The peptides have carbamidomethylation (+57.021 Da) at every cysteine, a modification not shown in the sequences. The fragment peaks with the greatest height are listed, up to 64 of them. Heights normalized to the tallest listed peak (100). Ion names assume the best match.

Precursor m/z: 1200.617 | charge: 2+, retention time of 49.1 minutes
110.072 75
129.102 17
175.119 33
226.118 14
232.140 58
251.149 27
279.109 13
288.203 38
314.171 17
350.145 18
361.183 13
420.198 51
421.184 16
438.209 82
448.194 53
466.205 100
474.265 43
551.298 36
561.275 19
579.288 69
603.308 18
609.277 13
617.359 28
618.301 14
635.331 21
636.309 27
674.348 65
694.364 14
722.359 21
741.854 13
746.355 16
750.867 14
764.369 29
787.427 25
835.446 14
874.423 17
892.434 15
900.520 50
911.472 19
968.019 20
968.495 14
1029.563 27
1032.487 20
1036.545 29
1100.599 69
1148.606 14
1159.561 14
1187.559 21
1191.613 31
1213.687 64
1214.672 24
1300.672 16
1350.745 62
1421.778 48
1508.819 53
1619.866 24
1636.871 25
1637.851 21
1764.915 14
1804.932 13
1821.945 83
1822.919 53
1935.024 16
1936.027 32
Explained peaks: y1 +R 175.12, y2 +G 232.14, y3 +E 361.18, y4 +L 474.27, y5 +E 603.31, y6 +A 674.35, y7 +I 787.43, y8 +L 900.52, y9 +E 1029.56, y10 +A 1100.60, y11 +L 1213.69, y12 +H 1350.75, y13 +A 1421.78, y14 +S 1508.82, y15 +Q 1636.87, y16 +Q 1764.92, y17 +G 1821.95, y17^2 911.47, y18 +L 1935.02, y18^2 968.02, y19^2 +H 1036.55, b5 466.21, b6 +L 579.29, b7 +G 636.31, b8 +Q 764.37, b9 +Q 892.43, b12 +SAH 1187.56, b15^2 +LAE 750.87, y15-NH3 1619.87, y17-NH3 1804.93, b5-H2O 448.19, b6-H2O 561.28, b7-H2O 618.30, b8-H2O 746.36, b9-H2O 874.42, b11-H2O 1032.49, b15-H2O^2 741.85, a5 438.21, a6 551.30, a12 1159.56, parent-H2O^2 1191.61, internal-HL 251.15, internal-LAE 314.17, imm H 110.07, y18 iso1 1936.03
Proposed peptide: EGAAHLGQQSAHLAELIAELEGR, secure, 99%
Modified residues: none; Theoretical neutral mass: 2399.2193 Da

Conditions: Recorded for this sample: run type: standard. Fragmentation technique: HCD. Source: synthetic peptides.